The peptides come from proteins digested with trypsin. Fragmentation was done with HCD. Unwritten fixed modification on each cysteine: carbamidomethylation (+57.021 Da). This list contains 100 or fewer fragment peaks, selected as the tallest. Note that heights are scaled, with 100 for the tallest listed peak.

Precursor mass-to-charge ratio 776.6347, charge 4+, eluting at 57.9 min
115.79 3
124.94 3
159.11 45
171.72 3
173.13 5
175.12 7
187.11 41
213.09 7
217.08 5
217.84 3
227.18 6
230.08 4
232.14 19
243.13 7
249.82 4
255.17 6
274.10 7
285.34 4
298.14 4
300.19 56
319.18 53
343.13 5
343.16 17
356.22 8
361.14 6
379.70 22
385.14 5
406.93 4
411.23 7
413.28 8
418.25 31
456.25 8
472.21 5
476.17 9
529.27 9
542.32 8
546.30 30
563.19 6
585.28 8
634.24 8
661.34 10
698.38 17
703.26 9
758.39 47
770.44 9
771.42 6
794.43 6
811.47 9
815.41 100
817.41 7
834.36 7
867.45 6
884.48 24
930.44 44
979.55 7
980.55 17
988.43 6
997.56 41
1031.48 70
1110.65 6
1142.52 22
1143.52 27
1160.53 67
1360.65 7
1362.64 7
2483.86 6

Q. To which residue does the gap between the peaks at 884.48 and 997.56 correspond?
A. Observed difference: 113.08. Matching residue: leucine or isoleucine (L/I). Residue mass: 113.08.

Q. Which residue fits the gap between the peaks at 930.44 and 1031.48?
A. The spacing comes out at 101.04. That corresponds to threonine (T), residue mass 101.05.

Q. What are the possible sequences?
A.
1. SVLLELDNIIASSDSGESIETDGPDQVSGR - very strong, 99%

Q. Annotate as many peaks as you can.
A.
175.12,y1
232.14,y2
319.18,y3
418.25,y4
546.30,y5
661.34,y6
758.39,y7
379.70,y7^2
815.41,y8
930.44,y9
1031.48,y10
1160.53,y11
1360.65,y13
187.11,b2
300.19,b3
413.28,b4
542.32,b5
770.44,b7
884.48,b8
997.56,b9
1110.65,b10
529.27,y5-NH3
1142.52,y11-H2O
1143.52,y11-NH3
988.43,y20-H2O^2
867.45,b8-NH3
979.55,b9-H2O
159.11,a2
213.09,internal PD
217.08,internal ES
227.18,internal LL
230.08,internal DN
243.13,internal LE
274.10,internal SGE
343.16,internal LDN
356.22,internal LLE
361.14,internal ASSD
385.14,internal DGPD
456.25,internal LDNI
472.21,internal ELDN

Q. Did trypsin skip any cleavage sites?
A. No.

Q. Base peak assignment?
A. m/z 815.41 represents y8, namely the last 8 residues (GPDQVSGR), charge 1+.

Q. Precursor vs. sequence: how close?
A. The theoretical m/z is 776.6283, which gives an error of +8.3 ppm.

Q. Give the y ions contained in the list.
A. y1, y2, y3, y4, y5, y6, y7, y8, y9, y10, y11 and y13.